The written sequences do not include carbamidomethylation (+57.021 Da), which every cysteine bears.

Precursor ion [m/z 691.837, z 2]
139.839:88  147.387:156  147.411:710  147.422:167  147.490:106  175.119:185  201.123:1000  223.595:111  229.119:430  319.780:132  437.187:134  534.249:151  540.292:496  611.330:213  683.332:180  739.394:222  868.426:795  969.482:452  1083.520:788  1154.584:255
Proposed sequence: DLANTEQAHLDR - 0.99
Modified residues: none
Chemical formula: C56H91N19O22
Calculated mass: 1381.6586 Da
Share of listed intensity explained: 70%
Cleavages seen: 8 of 11
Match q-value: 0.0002
Organism: Trichoplusia ni
Neutral mass: 1381.659 Da
Annotation: 175.119 is y1 | 540.292 is y4 | 611.330 is y5 | 739.394 is y6 | 868.426 is y7 | 969.482 is y8 | 1083.520 is y9 | 229.119 is b2 | 201.123 is a2 | 683.332 is precursor-NH3 2+

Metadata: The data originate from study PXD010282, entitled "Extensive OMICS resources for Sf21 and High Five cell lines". Species in the dataset: Spodoptera frugiperda and Trichoplusia ni. Experimental condition: strain: High Five; material: cells; extract: tryptic peptides, high pH reversed-phase prefractionated; method: MaxQuant Andromeda peak list, HCD FTMS. The proteins were cleaved with trypsin. Processing: isotope clusters collapsed and converted to charge 1; other peaks left as measured.